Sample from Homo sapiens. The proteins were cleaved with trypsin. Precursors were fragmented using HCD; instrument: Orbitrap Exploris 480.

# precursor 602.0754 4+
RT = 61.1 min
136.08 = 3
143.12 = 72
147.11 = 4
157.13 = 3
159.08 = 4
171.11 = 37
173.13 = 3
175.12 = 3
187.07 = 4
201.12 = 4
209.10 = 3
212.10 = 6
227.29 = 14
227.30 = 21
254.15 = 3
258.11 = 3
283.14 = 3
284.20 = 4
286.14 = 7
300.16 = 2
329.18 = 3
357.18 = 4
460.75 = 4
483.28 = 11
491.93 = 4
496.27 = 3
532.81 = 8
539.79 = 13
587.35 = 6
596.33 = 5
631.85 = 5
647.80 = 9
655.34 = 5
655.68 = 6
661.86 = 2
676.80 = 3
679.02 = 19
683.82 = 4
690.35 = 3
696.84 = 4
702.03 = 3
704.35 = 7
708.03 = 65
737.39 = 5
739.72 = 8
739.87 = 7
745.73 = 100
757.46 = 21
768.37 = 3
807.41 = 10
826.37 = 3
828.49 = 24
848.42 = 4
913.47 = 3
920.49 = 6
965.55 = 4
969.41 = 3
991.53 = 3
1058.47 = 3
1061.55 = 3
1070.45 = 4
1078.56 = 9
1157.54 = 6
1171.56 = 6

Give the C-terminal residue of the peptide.
It is arginine (R).

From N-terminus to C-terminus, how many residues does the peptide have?
It has 22 residues.

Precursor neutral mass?
It is 2404.272 Da, since (m/z − 1.00728) × 4 gives that value.

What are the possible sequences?
  AVLSAEQLRDEEVHAGLGELLR	secure

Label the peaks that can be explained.
175.12: y_1, 587.35: y_5, 757.46: y_7, 828.49: y_8, 965.55: y_9, 483.28: y_9++, 532.81: y_10++, 661.86: y_12++, 655.34: y_17+++, 679.02: y_18+++, 1061.55: y_19++, 708.03: y_19+++, 745.73: y_20+++, 171.11: b_2, 284.20: b_3, 143.12: a_2, 159.08: int SA, 173.13: int LS-CO, 187.07: int GE, 201.12: int LS, 209.10: int HA, 258.11: int EQ, 300.16: int LGE, 357.18: int GLGE, 655.68: y_17+++ M+1

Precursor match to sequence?
With a calculated m/z of 602.0750, the error comes to +0.6 ppm.